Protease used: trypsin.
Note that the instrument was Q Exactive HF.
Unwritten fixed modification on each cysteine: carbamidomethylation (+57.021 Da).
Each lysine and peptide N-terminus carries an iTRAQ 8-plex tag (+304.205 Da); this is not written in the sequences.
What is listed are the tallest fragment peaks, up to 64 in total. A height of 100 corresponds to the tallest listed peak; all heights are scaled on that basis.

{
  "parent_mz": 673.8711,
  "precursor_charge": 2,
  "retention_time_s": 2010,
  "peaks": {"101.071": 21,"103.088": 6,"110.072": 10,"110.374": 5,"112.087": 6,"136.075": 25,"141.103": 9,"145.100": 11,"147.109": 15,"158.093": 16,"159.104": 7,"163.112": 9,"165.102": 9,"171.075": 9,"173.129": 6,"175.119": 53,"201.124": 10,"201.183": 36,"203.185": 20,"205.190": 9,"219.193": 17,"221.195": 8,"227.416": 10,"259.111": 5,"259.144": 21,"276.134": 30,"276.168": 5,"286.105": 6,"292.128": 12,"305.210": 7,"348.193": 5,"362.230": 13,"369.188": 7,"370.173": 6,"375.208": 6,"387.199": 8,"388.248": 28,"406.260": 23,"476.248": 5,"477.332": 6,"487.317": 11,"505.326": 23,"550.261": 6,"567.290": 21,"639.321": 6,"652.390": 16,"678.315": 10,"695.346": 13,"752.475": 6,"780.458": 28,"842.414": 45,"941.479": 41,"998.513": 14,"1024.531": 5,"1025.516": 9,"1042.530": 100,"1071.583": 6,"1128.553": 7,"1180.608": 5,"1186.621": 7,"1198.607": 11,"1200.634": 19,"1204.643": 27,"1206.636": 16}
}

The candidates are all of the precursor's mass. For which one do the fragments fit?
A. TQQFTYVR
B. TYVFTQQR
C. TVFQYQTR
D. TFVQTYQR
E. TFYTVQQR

C: TVFQYQTR.

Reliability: confident
Marked peaks: y1+ = 175.119 | y6+ = 842.414 | y7+ = 941.479 | b4+ = 780.458 | imm(Y) = 136.075 | b1+ = 406.260 | b2+ = 505.326 | imm(Q) = 101.071 | y2-NH3+ = 259.144 | y4+ = 567.290 | y1-NH3+ = 158.093 | b3+ = 652.390 | y5+ = 695.346 | b2-H2O+ = 487.317 | y5-NH3+ = 678.315 | y3-NH3+ = 387.199 | intact tag = 305.210 | imm(R-NH3) = 112.087 | y4-NH3+ = 550.261 | a2+ = 477.332 | b6+ = 1071.583 | y2+ = 276.168